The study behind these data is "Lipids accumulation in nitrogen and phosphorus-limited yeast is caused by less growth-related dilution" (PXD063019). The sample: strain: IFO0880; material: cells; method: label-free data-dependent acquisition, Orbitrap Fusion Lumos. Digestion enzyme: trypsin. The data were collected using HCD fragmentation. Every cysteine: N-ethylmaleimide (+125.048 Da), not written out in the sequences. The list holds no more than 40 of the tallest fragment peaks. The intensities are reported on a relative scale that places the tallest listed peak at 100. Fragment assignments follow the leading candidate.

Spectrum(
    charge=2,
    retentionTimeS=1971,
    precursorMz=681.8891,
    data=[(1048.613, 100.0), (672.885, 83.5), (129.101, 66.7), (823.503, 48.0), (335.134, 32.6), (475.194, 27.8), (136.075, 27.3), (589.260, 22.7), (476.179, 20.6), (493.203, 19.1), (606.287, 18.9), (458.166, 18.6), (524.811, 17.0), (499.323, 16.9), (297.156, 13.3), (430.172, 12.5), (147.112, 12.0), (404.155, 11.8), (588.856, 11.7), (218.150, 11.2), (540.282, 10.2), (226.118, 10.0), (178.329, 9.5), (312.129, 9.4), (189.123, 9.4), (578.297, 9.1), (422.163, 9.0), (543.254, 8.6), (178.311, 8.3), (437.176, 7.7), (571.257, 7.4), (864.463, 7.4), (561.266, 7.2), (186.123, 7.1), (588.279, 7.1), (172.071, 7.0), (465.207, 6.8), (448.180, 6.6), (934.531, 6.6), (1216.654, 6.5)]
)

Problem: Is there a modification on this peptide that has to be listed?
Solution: No, nothing to report.

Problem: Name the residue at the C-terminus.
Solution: Lysine, K.

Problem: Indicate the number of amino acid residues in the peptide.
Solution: Peptide length = 13 residues.

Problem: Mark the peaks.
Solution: 147.11 -> y1 +K; 218.15 -> y2 +A; 499.32 -> y5 +PLA; 823.50 -> y8 +PVQ; 1048.61 -> y10 +PQ; 524.81 -> y10++; 588.86 -> y11++ +K; 540.28 -> b5; 864.46 -> b8 +PVQ; 1216.65 -> b12; 129.10 -> y1-H2O; 934.53 -> y9-NH3; 297.16 -> b3-H2O; 672.89 -> p-H2O++; 186.12 -> int GK; 226.12 -> int PQ

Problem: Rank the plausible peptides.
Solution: EGKPQPVQPLAAK 0.99

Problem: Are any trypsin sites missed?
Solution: The peptide contains none.

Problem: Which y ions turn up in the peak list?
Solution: y1, y2, y5, y8, y10 and y11.